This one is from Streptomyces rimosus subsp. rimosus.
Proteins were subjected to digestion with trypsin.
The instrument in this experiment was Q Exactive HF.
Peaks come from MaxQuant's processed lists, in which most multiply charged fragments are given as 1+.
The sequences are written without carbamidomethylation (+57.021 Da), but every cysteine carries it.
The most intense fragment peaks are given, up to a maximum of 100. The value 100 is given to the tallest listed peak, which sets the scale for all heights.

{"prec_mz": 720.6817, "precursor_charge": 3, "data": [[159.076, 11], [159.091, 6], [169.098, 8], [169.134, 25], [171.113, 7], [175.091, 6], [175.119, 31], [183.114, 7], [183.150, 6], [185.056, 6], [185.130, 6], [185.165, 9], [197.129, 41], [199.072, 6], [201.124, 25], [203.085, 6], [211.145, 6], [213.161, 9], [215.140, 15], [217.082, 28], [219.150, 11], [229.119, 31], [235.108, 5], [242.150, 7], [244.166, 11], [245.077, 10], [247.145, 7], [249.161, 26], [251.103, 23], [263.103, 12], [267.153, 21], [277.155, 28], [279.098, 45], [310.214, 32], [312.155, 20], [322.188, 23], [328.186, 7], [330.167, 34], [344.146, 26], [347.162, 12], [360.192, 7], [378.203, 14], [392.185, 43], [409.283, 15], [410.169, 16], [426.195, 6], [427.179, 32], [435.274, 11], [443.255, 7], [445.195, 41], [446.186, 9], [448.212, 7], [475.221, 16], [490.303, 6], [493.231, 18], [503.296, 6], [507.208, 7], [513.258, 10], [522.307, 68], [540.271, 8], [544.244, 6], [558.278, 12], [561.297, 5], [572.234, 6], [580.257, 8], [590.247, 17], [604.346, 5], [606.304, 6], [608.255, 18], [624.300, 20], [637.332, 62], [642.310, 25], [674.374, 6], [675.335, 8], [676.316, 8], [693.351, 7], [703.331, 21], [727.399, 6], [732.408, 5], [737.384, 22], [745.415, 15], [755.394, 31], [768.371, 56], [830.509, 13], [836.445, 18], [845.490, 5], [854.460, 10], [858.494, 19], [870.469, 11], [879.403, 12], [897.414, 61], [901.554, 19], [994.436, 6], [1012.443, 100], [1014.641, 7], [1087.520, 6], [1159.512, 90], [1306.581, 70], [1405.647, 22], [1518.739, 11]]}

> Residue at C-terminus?
R, arginine.

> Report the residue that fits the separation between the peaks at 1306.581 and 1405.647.
The residue matching the gap of 99.066 is valine (V), residue mass 99.068.

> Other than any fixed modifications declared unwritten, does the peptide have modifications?
No modification to report.

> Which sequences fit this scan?
ASEGTPVIVFFDEMDSLFR 99%

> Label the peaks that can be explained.
y8 (1012.44) | y9 (1159.51) | y10 (1306.58) | y4 (522.31) | y5 (637.33) | y7 (897.41) | y6 (768.37) | int. PV (197.13) | int. PVI (310.21) | y1 (175.12) | b8 (755.39) | int. SE (217.08) | int. PV-CO (169.13) | b7 (642.31) | int. SL (201.12) | y2 (322.19) | y11 (1405.65) | b8-H2O (737.38) | y11^2 (703.33) | b7-H2O (624.30) | b9-H2O (836.45) | int. FFD (410.17) | int. PVIV (409.28) | y7-H2O (879.40) | int. FD (263.10) | b2 (159.08) | int. VF-CO (219.15) | y12 (1518.74) | y3 (435.27) | int. DE (245.08) | b9 (854.46) | int. VI-CO (185.17) | b5 (446.19) | int. VI (213.16) | y9^2 (580.26) | int. VF (247.15) | int. SL-H2O (183.11) | int. SE-H2O (199.07) | a8 (727.40) | y8-H2O (994.44) | int. FD-CO (235.11)

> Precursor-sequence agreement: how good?
The m/z should be 720.6821 in theory, so the error is -0.6 ppm.

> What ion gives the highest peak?
You are looking at y8 at m/z 1012.443, which corresponds to the last 8 residues (DEMDSLFR), charge 1+.

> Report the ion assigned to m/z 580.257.
Peak m/z 580.257 -> y9^2: the last 9 residues (FDEMDSLFR), charge 2+.